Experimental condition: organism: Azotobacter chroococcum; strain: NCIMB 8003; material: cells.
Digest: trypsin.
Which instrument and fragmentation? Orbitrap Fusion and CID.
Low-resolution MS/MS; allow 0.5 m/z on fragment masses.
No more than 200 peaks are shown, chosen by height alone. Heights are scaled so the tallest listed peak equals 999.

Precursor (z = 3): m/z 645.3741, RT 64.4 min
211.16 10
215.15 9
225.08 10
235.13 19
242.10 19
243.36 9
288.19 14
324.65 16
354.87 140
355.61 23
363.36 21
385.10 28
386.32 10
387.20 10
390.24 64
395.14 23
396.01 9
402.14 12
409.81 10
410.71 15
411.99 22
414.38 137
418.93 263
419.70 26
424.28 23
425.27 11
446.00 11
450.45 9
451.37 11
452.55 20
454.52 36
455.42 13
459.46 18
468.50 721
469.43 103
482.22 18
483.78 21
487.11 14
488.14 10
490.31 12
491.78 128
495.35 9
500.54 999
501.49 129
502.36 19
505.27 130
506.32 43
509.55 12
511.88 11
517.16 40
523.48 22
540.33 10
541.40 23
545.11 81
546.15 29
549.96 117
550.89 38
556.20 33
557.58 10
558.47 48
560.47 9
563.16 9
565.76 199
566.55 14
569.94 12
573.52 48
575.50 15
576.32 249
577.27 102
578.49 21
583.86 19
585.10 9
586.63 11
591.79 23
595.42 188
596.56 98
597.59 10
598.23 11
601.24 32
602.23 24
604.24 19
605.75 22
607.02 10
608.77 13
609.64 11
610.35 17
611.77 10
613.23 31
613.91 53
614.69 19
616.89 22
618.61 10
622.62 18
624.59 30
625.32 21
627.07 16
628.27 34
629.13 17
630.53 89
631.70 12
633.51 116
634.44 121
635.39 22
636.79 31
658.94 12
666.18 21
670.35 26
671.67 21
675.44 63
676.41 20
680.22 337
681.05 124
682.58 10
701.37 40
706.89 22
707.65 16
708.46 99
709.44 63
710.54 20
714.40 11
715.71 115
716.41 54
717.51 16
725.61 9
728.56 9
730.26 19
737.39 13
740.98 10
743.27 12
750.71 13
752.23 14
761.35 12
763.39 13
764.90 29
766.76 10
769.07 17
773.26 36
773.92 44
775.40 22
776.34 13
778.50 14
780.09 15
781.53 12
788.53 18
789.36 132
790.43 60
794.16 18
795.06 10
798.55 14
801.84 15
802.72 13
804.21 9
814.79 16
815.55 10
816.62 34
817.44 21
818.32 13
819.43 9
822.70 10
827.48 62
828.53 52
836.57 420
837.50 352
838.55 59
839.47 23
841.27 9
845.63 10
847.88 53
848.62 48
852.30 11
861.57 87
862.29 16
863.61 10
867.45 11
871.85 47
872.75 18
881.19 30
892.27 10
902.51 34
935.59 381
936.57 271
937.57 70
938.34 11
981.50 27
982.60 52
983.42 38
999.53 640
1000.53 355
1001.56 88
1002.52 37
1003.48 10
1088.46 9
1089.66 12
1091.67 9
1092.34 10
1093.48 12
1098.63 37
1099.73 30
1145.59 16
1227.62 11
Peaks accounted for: 500.54 y9(2+); 468.50 b8(2+); 999.53 y9; 836.57 b7; 935.59 b8; 1000.53 y9 isotope; 680.22 b12(2+); 936.57 b8 isotope; 418.93 b7(2+); 576.32 y5; 595.42 b5; 354.87 b6(2+); 789.36 y7; 505.27 y4; 549.96 y10(2+); 715.71 b13(2+); 577.27 y5 isotope; 708.46 b6; 596.56 b5 isotope; 630.53 b11(2+); 390.24 y3; 675.44 y6; 790.43 y7 isotope; 613.91 y11(2+); 573.52 b10(2+); 506.32 y4 isotope; 1098.63 y10; 816.62 b15(2+); 902.51 y8; 1099.73 y10 isotope; 670.35 y12(2+); 676.41 y6 isotope
What it could be: {"RLDPLLQVPLNVADSQR": "near certain, 99%"}
Mods: none
Elemental formula: C84H144N26O26
Matched intensity: 57%
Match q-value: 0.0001
Precursor neutral mass: 1933.100 Da
Order taken from the database: R1-L5, Q16-R17